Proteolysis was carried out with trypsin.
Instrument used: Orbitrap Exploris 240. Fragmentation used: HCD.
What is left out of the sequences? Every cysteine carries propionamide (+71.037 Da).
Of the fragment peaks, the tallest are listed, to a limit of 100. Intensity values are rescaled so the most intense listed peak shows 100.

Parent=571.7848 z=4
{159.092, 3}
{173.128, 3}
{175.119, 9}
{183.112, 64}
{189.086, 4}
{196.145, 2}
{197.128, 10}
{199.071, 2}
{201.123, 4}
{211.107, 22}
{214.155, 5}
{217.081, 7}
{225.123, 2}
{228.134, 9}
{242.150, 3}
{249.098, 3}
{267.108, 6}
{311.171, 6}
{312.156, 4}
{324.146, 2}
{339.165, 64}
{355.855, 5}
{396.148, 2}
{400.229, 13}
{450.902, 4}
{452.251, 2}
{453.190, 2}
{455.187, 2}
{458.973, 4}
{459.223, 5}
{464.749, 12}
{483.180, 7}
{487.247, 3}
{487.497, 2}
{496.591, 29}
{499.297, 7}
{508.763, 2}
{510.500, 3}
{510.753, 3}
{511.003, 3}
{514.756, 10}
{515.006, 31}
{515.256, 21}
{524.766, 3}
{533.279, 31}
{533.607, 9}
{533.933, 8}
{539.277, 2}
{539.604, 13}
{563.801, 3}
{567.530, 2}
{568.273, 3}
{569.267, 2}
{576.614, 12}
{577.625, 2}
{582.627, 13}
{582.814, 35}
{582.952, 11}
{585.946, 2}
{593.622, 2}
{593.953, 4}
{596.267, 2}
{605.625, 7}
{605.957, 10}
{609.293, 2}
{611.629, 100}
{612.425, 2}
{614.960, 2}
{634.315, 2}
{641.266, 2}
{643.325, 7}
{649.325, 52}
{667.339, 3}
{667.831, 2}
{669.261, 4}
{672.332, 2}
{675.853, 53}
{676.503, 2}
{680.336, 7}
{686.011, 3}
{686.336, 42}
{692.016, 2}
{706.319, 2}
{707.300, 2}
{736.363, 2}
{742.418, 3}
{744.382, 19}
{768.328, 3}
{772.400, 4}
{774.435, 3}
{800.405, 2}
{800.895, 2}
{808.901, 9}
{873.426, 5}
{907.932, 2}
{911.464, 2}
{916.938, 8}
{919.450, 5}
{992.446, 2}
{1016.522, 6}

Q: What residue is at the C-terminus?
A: Arginine (R).

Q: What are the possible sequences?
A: [-17.0265]-QVQLSEEHWVHESGRPVQR
ID confidence: 99%

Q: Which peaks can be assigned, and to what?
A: imm W at 159.092, int(LS-28) at 173.128, y1 at 175.119, a2 at 183.112, int(SE-28) at 189.086, int(PV) at 197.128, int(SE-18) at 199.071, int(LS) at 201.123, b2 at 211.107, int(QL-28) at 214.155, int(SE) at 217.081, int(VQ) at 228.134, int(QL) at 242.150, int(EH-18) at 249.098, int(EH) at 267.108, a3 at 311.171, int(HW) at 324.146, b3 at 339.165, y9^3 at 355.855, int(EEH) at 396.148, y7^2 at 400.229, y11^3 at 450.902, b4 at 452.251, int(EHW) at 453.190, y8^2 at 464.749, int(SEEH) at 483.180, y16^4 at 487.247, y16^4 isotope at 487.497, y12^3 at 496.591, y4 at 499.297, y9-17^2 at 524.766, y9^2 at 533.279, b5 at 539.277, y13^3 at 539.604, precursor-17^4 at 567.530, y10^2 at 582.814, y15^3 at 611.629, y16^3 at 649.325, y11-17^2 at 667.339, y11^2 at 675.853, y17^3 at 692.016, y12^2 at 744.382, y13^2 at 808.901, y14^2 at 873.426, y15-18^2 at 907.932, y8-17 at 911.464, y15^2 at 916.938